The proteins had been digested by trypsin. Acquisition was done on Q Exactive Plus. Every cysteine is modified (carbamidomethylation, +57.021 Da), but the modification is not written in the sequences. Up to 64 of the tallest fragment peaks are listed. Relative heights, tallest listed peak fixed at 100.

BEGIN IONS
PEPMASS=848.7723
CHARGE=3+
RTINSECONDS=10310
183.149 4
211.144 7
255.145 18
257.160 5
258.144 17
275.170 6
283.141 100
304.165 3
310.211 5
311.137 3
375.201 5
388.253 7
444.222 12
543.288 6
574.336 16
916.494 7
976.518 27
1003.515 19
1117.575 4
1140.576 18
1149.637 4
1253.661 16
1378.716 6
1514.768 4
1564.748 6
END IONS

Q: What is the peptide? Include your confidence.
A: YFPGQPLVQNFLHSINDWLQK [0.99]

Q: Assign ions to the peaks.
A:
183.15  internal PL-CO
211.14  internal PL
257.16  y2-H2O
258.14  y2-NH3
275.17  y2
283.14  a2
310.21  internal PLV
311.14  b2
375.20  internal NFL
388.25  y3
574.34  y4
976.52  y16++
1003.52  y8
1117.58  y19++
1140.58  y9
1253.66  y10
1514.77  y12